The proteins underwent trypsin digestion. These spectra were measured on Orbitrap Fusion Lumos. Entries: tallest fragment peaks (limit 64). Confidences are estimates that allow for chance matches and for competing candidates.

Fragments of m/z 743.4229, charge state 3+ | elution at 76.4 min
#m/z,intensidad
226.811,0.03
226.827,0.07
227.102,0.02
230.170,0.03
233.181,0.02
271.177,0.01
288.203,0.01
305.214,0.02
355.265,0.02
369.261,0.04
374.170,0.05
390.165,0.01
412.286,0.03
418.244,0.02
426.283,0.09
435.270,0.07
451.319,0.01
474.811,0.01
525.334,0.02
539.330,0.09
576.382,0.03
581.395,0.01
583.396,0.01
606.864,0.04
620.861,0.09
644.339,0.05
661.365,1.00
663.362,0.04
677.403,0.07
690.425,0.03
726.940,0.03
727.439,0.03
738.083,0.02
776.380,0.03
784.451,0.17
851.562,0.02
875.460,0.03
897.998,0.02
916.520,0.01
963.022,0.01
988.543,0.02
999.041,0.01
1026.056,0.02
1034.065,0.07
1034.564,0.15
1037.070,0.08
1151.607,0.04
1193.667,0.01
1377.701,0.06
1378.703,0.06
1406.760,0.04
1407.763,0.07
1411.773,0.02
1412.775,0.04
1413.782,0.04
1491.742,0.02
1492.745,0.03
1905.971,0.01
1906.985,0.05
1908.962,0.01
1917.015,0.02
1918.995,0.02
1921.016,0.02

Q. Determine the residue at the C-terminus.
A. The residue is arginine (R).

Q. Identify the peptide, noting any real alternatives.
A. [TMTpro]-K[TMTpro]NPEYLVDPEFLR
Chance of being right: 99%

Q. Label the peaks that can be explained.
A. int. PE = 227.102 | y2-NH3 = 271.177 | y2 = 288.203 | cleaved tag = 305.214 | b1^2+ = 369.261 | int. PEF = 374.170 | int. PEY = 390.165 | y3-NH3 = 418.244 | b2^2+ = 426.283 | y3 = 435.270 | b3^2+ = 474.811 | b4^2+ = 539.330 | b5^2+ = 620.861 | y5-NH3 = 644.339 | y5 = 661.365 | b6^2+ = 677.403 | b7^2+ = 726.940 | b7^2+ iso1 = 727.439 | b8^2+ = 784.451 | b2 = 851.562 | y7 = 875.460 | y8 = 988.543 | y9 = 1151.607 | y11 = 1377.701 | y11 iso1 = 1378.703 | y12 = 1491.742 | y12 iso1 = 1492.745